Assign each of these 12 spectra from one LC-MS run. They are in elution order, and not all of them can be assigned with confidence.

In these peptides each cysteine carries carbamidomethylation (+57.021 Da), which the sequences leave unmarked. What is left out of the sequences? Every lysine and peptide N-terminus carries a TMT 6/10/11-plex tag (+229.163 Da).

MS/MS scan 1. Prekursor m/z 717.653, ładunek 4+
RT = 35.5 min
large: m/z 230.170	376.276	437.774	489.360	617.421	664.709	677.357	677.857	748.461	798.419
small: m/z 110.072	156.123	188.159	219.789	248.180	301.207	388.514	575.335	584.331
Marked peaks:
cleaved tag: 230.170
b1: 301.207
y1: 376.276
b4^2: 437.774
y2: 489.360
y3: 617.421
y4: 748.461
Best hit: ATKDEEKMEIQEMQLK
Posterior probability: 90%
Matched intensity: 61%
Species: Danio rerio
Measured neutral mass: 2866.583 Da

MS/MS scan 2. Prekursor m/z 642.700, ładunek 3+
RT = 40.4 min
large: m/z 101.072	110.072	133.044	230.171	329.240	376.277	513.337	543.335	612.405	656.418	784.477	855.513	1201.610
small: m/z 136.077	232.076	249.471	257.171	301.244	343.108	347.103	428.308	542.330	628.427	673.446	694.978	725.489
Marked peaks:
imm. Q: 101.072
imm. H: 110.072
imm. C(cam): 133.044
cleaved tag: 230.171
internal-AC: 232.076
y2^2: 257.171
a1: 301.244
b1: 329.240
internal-CAD: 347.103
y1: 376.277
b2: 428.308
y2: 513.337
b3: 543.335
y3: 612.405
a4: 628.427
b4: 656.418
y4: 725.489
b5: 784.477
b6: 855.513
b9: 1201.610
Best hit: VVDIQACADIVHK
Posterior probability: 99%
Matched intensity: 95%
Measured neutral mass: 1925.078 Da

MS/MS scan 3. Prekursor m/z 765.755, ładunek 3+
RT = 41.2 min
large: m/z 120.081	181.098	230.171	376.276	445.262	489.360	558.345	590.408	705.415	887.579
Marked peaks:
imm. F: 120.081
cleaved tag: 230.171
y1: 376.276
b2: 445.262
y2: 489.360
b3: 558.345
y3: 590.408
b4: 705.415
y6: 887.579
Best hit: SQIFSTASDNQPTVTIK
Posterior probability: 90%
Matched intensity: 96%
Species: Danio rerio
Measured neutral mass: 2294.243 Da

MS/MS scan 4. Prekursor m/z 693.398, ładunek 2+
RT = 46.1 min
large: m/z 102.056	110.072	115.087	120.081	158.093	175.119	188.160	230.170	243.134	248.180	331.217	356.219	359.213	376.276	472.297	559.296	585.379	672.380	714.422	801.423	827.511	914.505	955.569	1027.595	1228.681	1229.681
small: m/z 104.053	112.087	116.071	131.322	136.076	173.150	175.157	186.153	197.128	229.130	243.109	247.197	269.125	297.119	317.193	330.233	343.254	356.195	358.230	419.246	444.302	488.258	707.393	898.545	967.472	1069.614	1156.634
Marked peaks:
imm. E: 102.056
imm. R-17: 112.087
y1-17: 158.093
y1: 175.119
cleaved tag: 230.170
internal-IE: 243.134
a1: 331.217
internal-LIE: 356.219
b1: 359.213
a2: 444.302
b2: 472.297
b3: 585.379
y6: 672.380
b4: 714.422
y7: 801.423
y8: 914.505
y9: 1027.595
Best hit: ELIEDPALTR
Posterior probability: 85%
Other possibilities: anything else - 15%
Matched intensity: 59%
Species: Danio rerio
Measured neutral mass: 1384.781 Da

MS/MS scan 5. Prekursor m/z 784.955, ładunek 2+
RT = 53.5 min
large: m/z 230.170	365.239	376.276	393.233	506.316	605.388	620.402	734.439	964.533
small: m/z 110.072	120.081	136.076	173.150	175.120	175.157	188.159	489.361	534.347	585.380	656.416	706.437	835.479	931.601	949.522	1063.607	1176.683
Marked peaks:
imm. Y: 136.076
cleaved tag: 230.170
a1: 365.239
y1: 376.276
b1: 393.233
y2: 489.361
b2: 506.316
b3: 605.388
y3: 620.402
b4: 706.437
y4: 734.439
b5: 835.479
b6: 949.522
y6: 964.533
y7: 1063.607
y8: 1176.683
Best hit: YIVTENMLK
Posterior probability: 99%
Matched intensity: 86%
Species: Danio rerio
Measured neutral mass: 1567.895 Da

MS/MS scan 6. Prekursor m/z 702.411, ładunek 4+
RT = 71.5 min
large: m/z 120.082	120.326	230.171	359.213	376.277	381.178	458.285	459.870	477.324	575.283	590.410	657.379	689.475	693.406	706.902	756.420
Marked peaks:
cleaved tag: 230.171
b1: 359.213
y1: 376.277
b2: 458.285
y2: 477.324
y3: 590.410
b4: 657.379
y4: 689.475
b8^2: 706.902
internal-PDWK: 756.420
Best hit: EVAQPDWKPPPEATLVLTK
Posterior probability: 90%
Matched intensity: 83%
Species: Danio rerio
Measured neutral mass: 2805.615 Da

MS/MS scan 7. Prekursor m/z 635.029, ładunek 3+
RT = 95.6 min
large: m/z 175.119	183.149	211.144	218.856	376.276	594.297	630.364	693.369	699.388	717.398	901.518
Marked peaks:
y1: 175.119
internal-PI-28: 183.149
internal-PI: 211.144
y5: 594.297
b4: 630.364
y6: 693.369
b5-18: 699.388
b5: 717.398
b7: 901.518
Best hit: ALESSIAPIVVFASNR
Posterior probability: 90%
Matched intensity: 89%
Species: Danio rerio
Measured neutral mass: 1902.065 Da

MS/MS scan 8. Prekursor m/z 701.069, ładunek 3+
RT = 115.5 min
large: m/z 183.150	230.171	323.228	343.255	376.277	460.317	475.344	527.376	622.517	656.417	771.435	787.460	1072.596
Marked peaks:
cleaved tag: 230.171
b1: 343.255
y1: 376.277
y2: 475.344
b3: 527.376
b4: 656.417
b5: 787.460
b8: 1072.596
Best hit: LLAEMLGDPLDTQVK
Posterior probability: 99%
Matched intensity: 79%
Species: Danio rerio
Measured neutral mass: 2100.185 Da

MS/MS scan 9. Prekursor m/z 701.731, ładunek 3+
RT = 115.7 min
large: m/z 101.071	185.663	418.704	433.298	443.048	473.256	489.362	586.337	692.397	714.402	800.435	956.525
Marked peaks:
imm. Q: 101.071
y2: 433.298
b2: 473.256
b3: 586.337
y4: 692.397
b4: 714.402
b6: 956.525
Best hit: NELQIELQTLMQGK
Posterior probability: 90%
Matched intensity: 69%
Species: Danio rerio
Measured neutral mass: 2102.171 Da

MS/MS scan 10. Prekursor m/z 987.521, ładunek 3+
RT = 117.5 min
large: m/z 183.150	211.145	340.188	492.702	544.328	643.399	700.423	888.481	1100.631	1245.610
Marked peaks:
internal-IP-28: 183.150
internal-IP: 211.145
internal-PLE: 340.188
b3: 544.328
b4: 643.399
b5: 700.423
b7: 888.481
b9: 1100.631
y13: 1245.610
Best hit: SNLVGMGVIPLEYLPGDSAESLGLSGR
Posterior probability: 60%
Other possibilities: anything else - 40%
Measured neutral mass: 2959.541 Da

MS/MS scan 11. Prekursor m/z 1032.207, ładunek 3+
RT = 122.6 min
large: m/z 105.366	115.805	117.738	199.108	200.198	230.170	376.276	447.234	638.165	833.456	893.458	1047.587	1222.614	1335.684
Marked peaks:
cleaved tag: 230.170
y1: 376.276
y5: 833.456
b6: 893.458
y7: 1047.587
b9: 1222.614
Best hit: ASTFQELSELNEQILDTLDQDVK
Posterior probability: 90%
Matched intensity: 54%
Species: Danio rerio
Measured neutral mass: 3093.599 Da

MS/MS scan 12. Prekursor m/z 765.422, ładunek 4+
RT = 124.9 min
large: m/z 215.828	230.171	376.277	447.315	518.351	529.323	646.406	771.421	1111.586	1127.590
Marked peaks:
cleaved tag: 230.171
y1: 376.277
y2: 447.315
y3: 518.351
b3: 529.323
y4: 646.406
b5: 771.421
b9: 1127.590
Best hit: AEVQNLGGELVVSGLDSAMSLIQAAK
Posterior probability: 90%
Matched intensity: 89%
Species: Danio rerio
Measured neutral mass: 3057.659 Da

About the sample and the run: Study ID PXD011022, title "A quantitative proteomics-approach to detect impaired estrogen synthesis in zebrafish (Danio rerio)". Organism of origin: Danio rerio. Sample details: material: testis; time: 21 days exposure. Proteins were subjected to digestion with trypsin. The instrument in this experiment was Q Exactive.